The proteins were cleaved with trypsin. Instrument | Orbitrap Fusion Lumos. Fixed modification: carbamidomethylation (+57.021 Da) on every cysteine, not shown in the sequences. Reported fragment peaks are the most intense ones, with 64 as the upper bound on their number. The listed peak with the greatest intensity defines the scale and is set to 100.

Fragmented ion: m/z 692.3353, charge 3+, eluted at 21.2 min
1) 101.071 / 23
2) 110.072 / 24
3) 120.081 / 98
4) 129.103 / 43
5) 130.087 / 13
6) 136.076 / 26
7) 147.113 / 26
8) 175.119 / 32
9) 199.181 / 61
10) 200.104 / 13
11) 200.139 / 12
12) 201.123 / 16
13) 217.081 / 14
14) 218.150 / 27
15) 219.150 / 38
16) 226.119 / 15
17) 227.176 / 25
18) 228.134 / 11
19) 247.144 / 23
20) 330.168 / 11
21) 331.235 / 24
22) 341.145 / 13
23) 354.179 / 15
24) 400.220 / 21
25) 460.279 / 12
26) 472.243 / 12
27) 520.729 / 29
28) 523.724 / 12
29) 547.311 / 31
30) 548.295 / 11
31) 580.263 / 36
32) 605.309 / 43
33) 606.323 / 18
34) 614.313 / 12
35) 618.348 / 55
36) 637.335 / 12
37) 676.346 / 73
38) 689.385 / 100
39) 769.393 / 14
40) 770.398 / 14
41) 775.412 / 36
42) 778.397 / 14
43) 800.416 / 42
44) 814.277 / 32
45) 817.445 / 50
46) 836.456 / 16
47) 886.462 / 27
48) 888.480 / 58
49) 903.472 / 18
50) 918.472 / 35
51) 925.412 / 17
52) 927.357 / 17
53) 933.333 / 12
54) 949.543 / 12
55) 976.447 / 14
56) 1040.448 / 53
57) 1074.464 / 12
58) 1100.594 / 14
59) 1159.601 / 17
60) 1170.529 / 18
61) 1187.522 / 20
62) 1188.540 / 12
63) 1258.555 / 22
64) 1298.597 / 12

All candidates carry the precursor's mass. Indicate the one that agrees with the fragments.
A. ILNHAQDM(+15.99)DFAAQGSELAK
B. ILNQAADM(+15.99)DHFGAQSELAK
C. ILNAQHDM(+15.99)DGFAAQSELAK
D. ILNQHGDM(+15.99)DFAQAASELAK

D

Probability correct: 99%
Peak annotations:
ion	m/z
y1	147.113
y2	218.150
y3	331.235
y4	460.279
y5	547.311
y6	618.348
y7	689.385
y8	817.445
y9	888.480
b2	227.176
b9	1040.448
b9²⁺	520.729
b10	1187.522
b11	1258.555
y1-H2O	129.103
y1-NH3	130.087
y2-H2O	200.139
y2-NH3	201.123
y8-NH3	800.416
y8-H2O²⁺	400.220
b9-CH4SO	976.447
a2	199.181
internal AQ	200.104
internal SE	217.081
internal LN	228.134
internal SEL	330.168
Q immonium	101.071
H immonium	110.072
F immonium	120.081